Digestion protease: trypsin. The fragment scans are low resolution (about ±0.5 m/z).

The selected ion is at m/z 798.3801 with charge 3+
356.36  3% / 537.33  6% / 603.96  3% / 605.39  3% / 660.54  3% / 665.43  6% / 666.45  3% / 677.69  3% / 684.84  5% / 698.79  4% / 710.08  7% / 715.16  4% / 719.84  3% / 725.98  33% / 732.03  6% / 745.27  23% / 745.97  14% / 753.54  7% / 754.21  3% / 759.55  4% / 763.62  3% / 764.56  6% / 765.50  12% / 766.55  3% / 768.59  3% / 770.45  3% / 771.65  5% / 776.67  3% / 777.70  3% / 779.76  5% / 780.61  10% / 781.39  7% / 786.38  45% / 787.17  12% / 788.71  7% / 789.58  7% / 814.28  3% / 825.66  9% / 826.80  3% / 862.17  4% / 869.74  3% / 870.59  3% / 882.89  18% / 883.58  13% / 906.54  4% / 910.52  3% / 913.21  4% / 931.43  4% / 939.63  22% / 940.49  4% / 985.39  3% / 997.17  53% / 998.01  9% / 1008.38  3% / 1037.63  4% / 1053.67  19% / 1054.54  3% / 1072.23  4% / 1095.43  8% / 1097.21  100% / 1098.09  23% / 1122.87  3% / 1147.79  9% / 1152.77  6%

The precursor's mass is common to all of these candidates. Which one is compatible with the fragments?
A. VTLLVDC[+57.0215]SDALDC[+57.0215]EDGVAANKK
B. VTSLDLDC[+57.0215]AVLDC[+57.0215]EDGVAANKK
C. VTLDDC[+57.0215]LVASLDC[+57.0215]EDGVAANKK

B: VTSLDLDC[+57.0215]AVLDC[+57.0215]EDGVAANKK. b and y ions that find a matching peak: 6 for A, 12 for B and 6 for C.

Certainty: 99%
Identified fragments: y11^2+ (603.96), y12^2+ (660.54), y13^2+ (710.08), y14^2+ (745.27), y21^3+ (765.50), y15^2+ (825.66), y9 (931.43), y17^2+ (939.63), y18^2+ (997.17), y19^2+ (1053.67), y20^2+ (1097.21), y21^2+ (1147.79)